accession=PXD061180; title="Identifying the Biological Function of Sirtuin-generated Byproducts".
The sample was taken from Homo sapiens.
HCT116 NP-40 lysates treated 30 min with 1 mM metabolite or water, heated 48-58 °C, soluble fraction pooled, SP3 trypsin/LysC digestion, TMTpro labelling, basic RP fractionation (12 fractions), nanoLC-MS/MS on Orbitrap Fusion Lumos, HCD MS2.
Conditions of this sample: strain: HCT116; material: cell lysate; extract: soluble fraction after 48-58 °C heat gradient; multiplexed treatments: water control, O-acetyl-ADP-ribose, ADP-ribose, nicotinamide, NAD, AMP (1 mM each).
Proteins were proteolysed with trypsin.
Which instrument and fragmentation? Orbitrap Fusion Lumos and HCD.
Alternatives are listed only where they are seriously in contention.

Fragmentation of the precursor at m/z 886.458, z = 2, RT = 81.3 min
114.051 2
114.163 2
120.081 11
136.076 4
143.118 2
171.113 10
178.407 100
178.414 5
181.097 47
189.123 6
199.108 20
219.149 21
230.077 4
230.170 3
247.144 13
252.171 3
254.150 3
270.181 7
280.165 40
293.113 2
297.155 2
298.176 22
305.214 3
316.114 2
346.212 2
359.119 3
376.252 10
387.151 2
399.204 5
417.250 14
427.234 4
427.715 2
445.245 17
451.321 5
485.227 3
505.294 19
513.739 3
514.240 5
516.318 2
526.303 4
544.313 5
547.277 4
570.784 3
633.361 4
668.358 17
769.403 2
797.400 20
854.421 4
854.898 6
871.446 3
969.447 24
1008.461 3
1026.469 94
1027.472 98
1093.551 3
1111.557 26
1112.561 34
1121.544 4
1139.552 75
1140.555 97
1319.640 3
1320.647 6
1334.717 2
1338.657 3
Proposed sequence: (tmtpro)-AEYEGDGIPTVFVA [0.99]
Modifications: a TMTpro tag on the N-terminus
Formula: C75[13C]7H123N15[15N]2O26
Calculated mass: 1770.9001 Da
Share of listed intensity explained: 69%
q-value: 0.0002
Protein: Bifunctional phosphoribosylaminoimidazole carboxylase/phosphoribosylaminoimidazole succinocarboxamide synthetase (PAICS, P22234)
Precursor neutral mass: 1770.901 Da
Peptide ends: one end was not made by the enzyme
Stretches of unproven order: P9-F12, V13-A14
Fragment annotation:
1027.472,b7 iso1
1140.555,b8 iso1
1026.469,b7
1139.552,b8
280.165,int(PTV-H2O)
1112.561,a8 iso1
1111.557,a8
969.447,b6
298.176,int(PTV)
797.400,b4
505.294,b2
668.358,b3
445.245,int(PTVF)
417.250,y4-H2O
120.081,imm. F
171.113,y2-H2O
376.252,b1
189.123,y2
544.313,int(PTVFV)
230.077,int(GDG)
854.421,b5
1121.544,b8-H2O
633.361,y6
136.076,imm. Y
359.119,int(EGDG)
305.214,tag ion
1319.640,b10-H2O
1008.461,b7-H2O
346.212,int(VFV)
769.403,a4